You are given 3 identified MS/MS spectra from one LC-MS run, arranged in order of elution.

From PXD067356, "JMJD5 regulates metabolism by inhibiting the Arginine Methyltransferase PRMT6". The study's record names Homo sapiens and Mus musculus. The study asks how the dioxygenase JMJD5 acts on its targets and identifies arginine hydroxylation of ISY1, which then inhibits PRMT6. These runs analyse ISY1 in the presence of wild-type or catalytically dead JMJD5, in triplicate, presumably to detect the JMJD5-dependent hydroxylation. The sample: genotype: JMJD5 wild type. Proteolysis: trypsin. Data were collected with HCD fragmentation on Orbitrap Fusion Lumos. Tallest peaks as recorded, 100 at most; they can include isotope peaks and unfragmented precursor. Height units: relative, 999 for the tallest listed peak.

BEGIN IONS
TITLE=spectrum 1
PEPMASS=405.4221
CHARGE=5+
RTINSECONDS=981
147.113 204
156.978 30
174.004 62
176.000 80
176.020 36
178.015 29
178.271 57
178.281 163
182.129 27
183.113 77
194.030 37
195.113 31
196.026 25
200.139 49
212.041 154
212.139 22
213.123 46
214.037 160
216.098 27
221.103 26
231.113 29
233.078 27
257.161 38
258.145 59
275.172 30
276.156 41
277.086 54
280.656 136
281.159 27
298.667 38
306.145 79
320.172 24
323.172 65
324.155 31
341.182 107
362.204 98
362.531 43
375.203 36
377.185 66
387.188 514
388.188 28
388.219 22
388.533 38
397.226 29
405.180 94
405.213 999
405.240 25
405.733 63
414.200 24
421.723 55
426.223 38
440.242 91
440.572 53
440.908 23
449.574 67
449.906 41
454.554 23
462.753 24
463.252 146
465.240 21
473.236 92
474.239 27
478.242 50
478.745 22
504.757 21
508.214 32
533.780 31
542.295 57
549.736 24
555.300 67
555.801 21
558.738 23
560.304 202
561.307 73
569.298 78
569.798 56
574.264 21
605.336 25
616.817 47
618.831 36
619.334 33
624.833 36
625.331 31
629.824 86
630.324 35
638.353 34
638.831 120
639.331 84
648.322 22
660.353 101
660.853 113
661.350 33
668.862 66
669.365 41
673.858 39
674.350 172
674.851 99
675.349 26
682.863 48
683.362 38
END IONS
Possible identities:
1. QVSVHRSQRGGTAVPTSQK (probable)
Modifications: none | Precursor mass error: +1.1 ppm | Bond coverage: 6 of 18
Peak identities: 147.11 (y(1)), 200.14 (a(2)), 216.10 (int(GGT)), 257.16 (y(2)-H2O), 258.15 (y(2)-NH3), 275.17 (y(2)), 280.66 (y(5)²⁺), 281.16 (y(5)²⁺ isotope), 362.20 (y(3)), 414.20 (int(PTSQ)), 463.25 (y(4)), 542.30 (y(5)-H2O), 560.30 (y(5)), 561.31 (y(5) isotope), 638.83 (b(12)-NH3²⁺), 639.33 (b(12)-NH3²⁺ isotope), 673.86 (b(13)-H2O²⁺), 674.35 (b(13)-NH3²⁺), 674.85 (b(13)-NH3²⁺ isotope), 675.35 (b(13)-NH3²⁺ 2nd isotope), 682.86 (b(13)²⁺), 683.36 (b(13)²⁺ isotope)

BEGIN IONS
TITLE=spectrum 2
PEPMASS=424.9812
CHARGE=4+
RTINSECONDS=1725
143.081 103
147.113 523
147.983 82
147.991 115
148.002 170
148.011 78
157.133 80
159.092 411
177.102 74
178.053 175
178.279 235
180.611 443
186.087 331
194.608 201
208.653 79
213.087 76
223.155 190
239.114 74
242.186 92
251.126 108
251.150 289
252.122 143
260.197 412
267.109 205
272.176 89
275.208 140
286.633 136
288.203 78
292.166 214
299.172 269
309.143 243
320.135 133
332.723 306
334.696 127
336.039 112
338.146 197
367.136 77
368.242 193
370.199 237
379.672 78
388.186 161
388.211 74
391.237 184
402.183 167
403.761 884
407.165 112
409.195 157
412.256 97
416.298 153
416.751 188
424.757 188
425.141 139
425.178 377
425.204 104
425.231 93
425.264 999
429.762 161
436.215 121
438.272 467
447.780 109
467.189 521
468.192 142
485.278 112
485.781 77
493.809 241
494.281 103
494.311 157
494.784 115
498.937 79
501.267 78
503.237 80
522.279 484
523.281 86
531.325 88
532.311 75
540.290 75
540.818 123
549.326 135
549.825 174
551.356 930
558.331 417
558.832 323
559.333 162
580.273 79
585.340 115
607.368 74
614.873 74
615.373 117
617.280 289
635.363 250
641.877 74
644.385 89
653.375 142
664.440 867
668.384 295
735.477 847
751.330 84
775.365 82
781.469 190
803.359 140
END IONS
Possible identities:
1. HLHDNWILHRDLK (confident)
Modifications: none | Precursor mass error: -0.0 ppm | Bond coverage: 10 of 12
Peak identities: 147.11 (y(1)), 159.09 (immonium W), 194.61 (b(3)²⁺), 223.16 (a(2)), 242.19 (y(2)-H2O), 251.15 (b(2)), 252.12 (b(4)²⁺), 260.20 (y(2)), 309.14 (b(5)²⁺), 334.70 (y(5)²⁺), 367.14 (int(HDN)), 370.20 (b(3)-H2O), 388.21 (b(3)), 391.24 (y(6)²⁺), 402.18 (b(6)²⁺), 409.20 (int(HRD)), 447.78 (y(7)²⁺), 503.24 (b(4)), 522.28 (int(LHRD)), 523.28 (int(LHRD) isotope), 531.33 (y(4)), 532.31 (y(8)-NH3²⁺), 540.82 (y(8)²⁺), 617.28 (b(5)), 668.38 (y(5)), 775.37 (a(6)), 781.47 (y(6)), 803.36 (b(6))

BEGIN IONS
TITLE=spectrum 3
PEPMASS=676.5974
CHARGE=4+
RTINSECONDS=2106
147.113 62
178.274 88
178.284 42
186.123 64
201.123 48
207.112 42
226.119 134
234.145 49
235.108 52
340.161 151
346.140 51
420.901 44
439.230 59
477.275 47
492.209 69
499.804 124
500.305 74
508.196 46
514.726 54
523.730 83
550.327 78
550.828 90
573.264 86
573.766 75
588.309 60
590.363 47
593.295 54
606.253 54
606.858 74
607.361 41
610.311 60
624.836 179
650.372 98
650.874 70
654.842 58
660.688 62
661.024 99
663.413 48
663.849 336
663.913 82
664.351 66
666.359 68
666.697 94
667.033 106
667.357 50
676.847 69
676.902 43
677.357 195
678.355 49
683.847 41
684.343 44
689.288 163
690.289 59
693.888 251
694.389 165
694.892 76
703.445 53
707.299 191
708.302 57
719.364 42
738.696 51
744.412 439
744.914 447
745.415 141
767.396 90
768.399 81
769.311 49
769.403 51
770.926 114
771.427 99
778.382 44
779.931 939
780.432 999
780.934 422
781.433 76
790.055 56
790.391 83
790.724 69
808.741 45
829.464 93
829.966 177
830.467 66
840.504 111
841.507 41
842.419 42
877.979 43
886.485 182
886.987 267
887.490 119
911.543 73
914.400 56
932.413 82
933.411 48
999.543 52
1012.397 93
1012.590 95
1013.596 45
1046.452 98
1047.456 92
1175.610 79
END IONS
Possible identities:
1. FSEQGGTPQNVATSSSLTAHLRSLSK (confident)
Modifications: none | Precursor mass error: -0.7 ppm | Bond coverage: 18 of 25
Peak identities: 147.11 (y(1)), 201.12 (int(SL)), 207.11 (a(2)), 226.12 (int(PQ)), 234.15 (y(2)), 235.11 (b(2)), 340.16 (int(PQN)), 346.14 (b(3)-H2O), 439.23 (int(PQNV)), 492.21 (b(4)), 590.36 (y(5)), 606.25 (b(6)), 606.86 (y(11)²⁺), 607.36 (y(11)²⁺ isotope), 650.37 (y(12)²⁺), 650.87 (y(12)²⁺ isotope), 666.36 (y(19)³⁺), 666.70 (y(19)³⁺ isotope), 667.03 (y(19)³⁺ 2nd isotope), 689.29 (b(7)-H2O), 690.29 (b(7)-H2O isotope), 693.89 (y(13)²⁺), 694.39 (y(13)²⁺ isotope), 694.89 (y(13)²⁺ 2nd isotope), 703.45 (y(6)), 707.30 (b(7)), 708.30 (b(7) isotope), 744.41 (y(14)²⁺), 744.91 (y(14)²⁺ isotope), 745.42 (y(14)²⁺ 2nd isotope), 770.93 (y(15)-H2O²⁺), 771.43 (y(15)-H2O²⁺ isotope), 779.93 (y(15)²⁺), 780.43 (y(15)²⁺ isotope), 780.93 (y(15)²⁺ 2nd isotope), 781.43 (y(15)²⁺ 3rd isotope), 829.46 (y(16)²⁺), 829.97 (y(16)²⁺ isotope), 830.47 (y(16)²⁺ 2nd isotope), 840.50 (y(7)), 841.51 (y(7) isotope), 877.98 (y(17)-NH3²⁺), 886.49 (y(17)²⁺), 886.99 (y(17)²⁺ isotope), 887.49 (y(17)²⁺ 2nd isotope), 911.54 (y(8)), 914.40 (b(9)-H2O), 932.41 (b(9)), 933.41 (b(9) isotope), 1012.59 (y(9)), 1013.60 (y(9) isotope), 1046.45 (b(10)), 1047.46 (b(10) isotope)